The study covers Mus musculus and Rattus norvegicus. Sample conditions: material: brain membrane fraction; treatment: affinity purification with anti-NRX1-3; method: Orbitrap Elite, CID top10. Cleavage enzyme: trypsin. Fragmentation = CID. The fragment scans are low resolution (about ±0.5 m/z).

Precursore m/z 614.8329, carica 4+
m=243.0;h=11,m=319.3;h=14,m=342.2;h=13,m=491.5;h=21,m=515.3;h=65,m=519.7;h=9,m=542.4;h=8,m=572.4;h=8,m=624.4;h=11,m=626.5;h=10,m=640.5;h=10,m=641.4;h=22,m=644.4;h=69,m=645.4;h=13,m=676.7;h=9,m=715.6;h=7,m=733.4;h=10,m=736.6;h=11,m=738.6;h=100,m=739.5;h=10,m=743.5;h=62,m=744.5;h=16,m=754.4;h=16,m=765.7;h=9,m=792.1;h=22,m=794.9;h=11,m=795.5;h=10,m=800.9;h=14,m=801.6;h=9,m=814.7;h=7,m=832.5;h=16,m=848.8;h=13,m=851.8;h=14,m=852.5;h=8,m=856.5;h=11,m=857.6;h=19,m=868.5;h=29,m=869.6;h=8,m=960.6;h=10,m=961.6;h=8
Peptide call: NGAVSLVINLGSGAFEALVEPVN[+0.9840]GK
Match confidence: fairly high, 95%
PTMs: deamidation on N23 | Monoisotopic mass: 2455.2959 Da | Precursor error: +2.7 ppm | Share of listed intensity explained: 73% | Bonds covered: 12 of 24 | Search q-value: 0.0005
Explained peaks: 319.3 -> y3; 515.3 -> y5; 644.4 -> y6; 743.5 -> y7; 856.5 -> y8; 738.6 -> y15²⁺; 794.9 -> y16²⁺; 342.2 -> b4; 542.4 -> b6; 641.4 -> b7; 754.4 -> b8; 868.5 -> b9; 765.7 -> b16²⁺; 800.9 -> b17²⁺; 857.6 -> b18²⁺; 624.4 -> b7-NH3; 736.6 -> b8-H2O; 792.1 -> b17-H2O²⁺; 645.4 -> y6 M+1; 744.5 -> y7 M+1; 869.6 -> b9 M+1